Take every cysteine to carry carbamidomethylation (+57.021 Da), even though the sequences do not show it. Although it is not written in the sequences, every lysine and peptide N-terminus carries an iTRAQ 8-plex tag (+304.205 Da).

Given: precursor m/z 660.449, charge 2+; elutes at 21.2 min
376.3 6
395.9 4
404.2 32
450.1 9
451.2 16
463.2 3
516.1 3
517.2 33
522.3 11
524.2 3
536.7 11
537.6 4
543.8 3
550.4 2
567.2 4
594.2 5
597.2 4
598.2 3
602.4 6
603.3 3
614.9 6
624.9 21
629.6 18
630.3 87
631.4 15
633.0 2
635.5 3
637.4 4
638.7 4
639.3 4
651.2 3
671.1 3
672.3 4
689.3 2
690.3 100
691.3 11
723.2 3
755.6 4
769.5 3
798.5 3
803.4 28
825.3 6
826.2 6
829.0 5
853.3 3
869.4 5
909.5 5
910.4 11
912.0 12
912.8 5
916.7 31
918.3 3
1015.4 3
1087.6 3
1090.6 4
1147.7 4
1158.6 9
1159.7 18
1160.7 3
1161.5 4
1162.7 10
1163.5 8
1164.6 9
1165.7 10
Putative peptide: VILPAAK (confidence 70%); else VLLPAAK (confidence 25%)
These differ only by I and L, which have the same mass.
Observed mass: 1318.883 Da
Fragment ions, assuming the first: 376.3 [a1], 404.2 [b1], 451.2 [y1], 517.2 [b2], 522.3 [y2], 602.4 [a3], 630.3 [b3], 631.4 [b3 isotope], 672.3 [y4-H2O], 690.3 [y4], 691.3 [y4 isotope], 798.5 [b5], 803.4 [y5], 869.4 [b6], 916.7 [y6]

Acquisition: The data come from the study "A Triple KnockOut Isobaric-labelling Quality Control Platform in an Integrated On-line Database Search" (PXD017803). Origin (species): Saccharomyces cerevisiae. The proteins were cleaved with trypsin. Fragmentation technique: CID. Low-resolution MS/MS; allow 0.5 m/z on fragment masses.